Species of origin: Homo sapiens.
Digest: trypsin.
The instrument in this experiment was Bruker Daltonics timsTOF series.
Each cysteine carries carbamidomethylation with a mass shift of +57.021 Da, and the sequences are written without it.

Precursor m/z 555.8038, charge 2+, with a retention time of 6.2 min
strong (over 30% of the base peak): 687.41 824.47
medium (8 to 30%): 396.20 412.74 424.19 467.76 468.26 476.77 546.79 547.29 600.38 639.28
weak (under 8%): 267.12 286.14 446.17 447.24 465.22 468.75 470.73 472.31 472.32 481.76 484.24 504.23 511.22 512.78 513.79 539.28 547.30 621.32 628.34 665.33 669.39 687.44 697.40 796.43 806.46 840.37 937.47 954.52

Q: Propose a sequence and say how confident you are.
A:
  SAQHSQALLR	very high

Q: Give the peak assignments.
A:
a4: 396.20
y7++: 412.74
b4: 424.19
y8-H2O++: 467.76
y8-NH3++: 468.26
b9++: 468.75
y4: 472.32
y8++: 476.77
b5: 511.22
p-H2O++: 546.79
p-NH3++: 547.29
y5: 600.38
b6: 639.28
y6: 687.41
y7-H2O: 806.46
y7: 824.47

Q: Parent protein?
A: Kelch-like protein 22 (KLHL22, Q53GT1), residues 29 to 38.

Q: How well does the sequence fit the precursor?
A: The error is -1.0 ppm, given a calculated m/z of 555.8044.

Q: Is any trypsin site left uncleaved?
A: There are none.